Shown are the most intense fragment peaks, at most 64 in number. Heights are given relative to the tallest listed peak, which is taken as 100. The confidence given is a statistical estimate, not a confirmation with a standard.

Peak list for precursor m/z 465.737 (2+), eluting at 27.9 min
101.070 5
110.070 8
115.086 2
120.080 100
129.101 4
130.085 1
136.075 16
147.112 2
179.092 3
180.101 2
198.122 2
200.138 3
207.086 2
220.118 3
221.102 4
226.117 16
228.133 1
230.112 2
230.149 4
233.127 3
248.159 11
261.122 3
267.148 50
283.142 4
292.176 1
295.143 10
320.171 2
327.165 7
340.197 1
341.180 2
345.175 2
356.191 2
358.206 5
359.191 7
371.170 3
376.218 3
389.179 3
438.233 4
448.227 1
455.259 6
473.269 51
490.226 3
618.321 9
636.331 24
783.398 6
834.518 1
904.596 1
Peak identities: {"imm F": 120.080, "y4": 473.269, "a2": 267.148, "y5": 636.331, "imm Y": 136.075, "int(PQ)": 226.117, "y2": 248.159, "b2": 295.143, "y5-H2O": 618.321, "int(PQT)": 327.165, "y3-NH3": 359.191, "y4-H2O": 455.259, "y6": 783.398, "y3-H2O": 358.206, "imm Q": 101.070, "y1-H2O": 129.101, "y2-H2O": 230.149, "int(YPQ)": 389.179, "int(YP-CO)": 233.127, "int(YPQT)": 490.226, "y3": 376.218, "int(YP)": 261.122, "y1": 147.112, "int(PQ-CO)": 198.122, "int(QT)": 230.112, "y4-H2O(2+)": 228.133, "y1-NH3": 130.085}
Sequences that fit:
#1 FFYPQTK	very strong
Elemental formula: C47H63N9O11; Calculated monoisotopic mass: 929.4647 Da; Share of listed intensity explained: 88%; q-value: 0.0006; Protein: Esterase (Fjoh_2146, A5FHZ0); Residues the ladder does not order: none

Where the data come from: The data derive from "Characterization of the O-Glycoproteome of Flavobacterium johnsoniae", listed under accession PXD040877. The origin of the sample is Flavobacterium johnsoniae UW101. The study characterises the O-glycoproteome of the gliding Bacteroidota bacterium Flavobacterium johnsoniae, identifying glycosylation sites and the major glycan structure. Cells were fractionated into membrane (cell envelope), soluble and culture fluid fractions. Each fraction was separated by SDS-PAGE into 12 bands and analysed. Recorded for this sample: strain: UW101; material: soluble fraction; extract: SDS-PAGE gel bands, trypsin digest. Peptides were generated by digestion with trypsin. The data come from Orbitrap Fusion Lumos.